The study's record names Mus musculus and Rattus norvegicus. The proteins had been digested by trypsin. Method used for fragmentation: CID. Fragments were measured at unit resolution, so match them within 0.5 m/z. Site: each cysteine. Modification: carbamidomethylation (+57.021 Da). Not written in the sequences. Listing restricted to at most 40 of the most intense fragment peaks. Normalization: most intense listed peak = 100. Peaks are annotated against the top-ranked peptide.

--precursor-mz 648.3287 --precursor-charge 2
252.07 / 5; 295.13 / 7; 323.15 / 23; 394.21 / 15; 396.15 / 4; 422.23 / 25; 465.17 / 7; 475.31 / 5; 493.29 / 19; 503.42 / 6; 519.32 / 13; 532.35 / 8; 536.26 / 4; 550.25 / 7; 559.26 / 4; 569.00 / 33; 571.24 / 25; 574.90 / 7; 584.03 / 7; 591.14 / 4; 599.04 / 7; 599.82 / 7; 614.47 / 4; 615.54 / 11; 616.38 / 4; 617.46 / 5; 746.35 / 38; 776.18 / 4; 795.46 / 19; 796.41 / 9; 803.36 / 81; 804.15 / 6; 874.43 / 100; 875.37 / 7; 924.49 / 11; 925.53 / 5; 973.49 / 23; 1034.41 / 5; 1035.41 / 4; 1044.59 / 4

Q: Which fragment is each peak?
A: {"y4": 536.26, "y6 +PL": 746.35, "y7 +G": 803.36, "y8 +A": 874.43, "y9 +V": 973.49, "y10 +A": 1044.59, "y11++ +P": 571.24, "y12++ +G": 599.82, "b3 +PGP": 252.07, "b4 +A": 323.15, "b6 +VA": 493.29, "b7 +G": 550.25, "b6-H2O": 475.31, "b7-H2O": 532.35, "a4": 295.13, "a5": 394.21, "a6": 465.17, "b5 or y3": 422.23, "y8 13C": 875.37}

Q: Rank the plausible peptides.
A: PGPAVAGPLNSCR [confident]